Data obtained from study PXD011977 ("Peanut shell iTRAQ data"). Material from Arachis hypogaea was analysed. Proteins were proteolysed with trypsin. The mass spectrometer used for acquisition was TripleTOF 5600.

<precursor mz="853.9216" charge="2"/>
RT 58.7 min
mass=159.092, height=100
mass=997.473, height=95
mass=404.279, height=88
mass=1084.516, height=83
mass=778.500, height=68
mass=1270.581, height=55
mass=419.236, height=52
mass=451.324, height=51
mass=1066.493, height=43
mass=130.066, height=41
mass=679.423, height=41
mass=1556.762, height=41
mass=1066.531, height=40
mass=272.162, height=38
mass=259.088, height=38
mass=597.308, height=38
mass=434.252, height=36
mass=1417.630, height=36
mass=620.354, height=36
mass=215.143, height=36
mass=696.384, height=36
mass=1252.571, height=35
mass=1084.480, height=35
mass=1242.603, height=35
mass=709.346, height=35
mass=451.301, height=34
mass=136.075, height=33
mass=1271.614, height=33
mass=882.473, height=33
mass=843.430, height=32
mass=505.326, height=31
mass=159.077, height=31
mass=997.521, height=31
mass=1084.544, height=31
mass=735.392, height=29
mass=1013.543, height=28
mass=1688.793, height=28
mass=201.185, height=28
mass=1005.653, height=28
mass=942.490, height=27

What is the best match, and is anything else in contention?
[+304.2054]-VTDDFDSWFGTL
Estimated probability: 99%

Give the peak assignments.
imm. W = 159.092, b(6) = 997.473, b(1) = 404.279, b(7) = 1084.516, b(8) = 1270.581, b(7)-H2O = 1066.493, y(3)-H2O = 272.162, b(3) = 620.354, b(8)-H2O = 1252.571, b(2) = 505.326, internal GT = 159.077

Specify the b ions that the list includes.
b1, b2, b3, b6, b7 and b8.

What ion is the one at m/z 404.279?
That's b(1) at m/z 404.279, in other words the first residue (V), charge 1+.

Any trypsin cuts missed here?
It has none.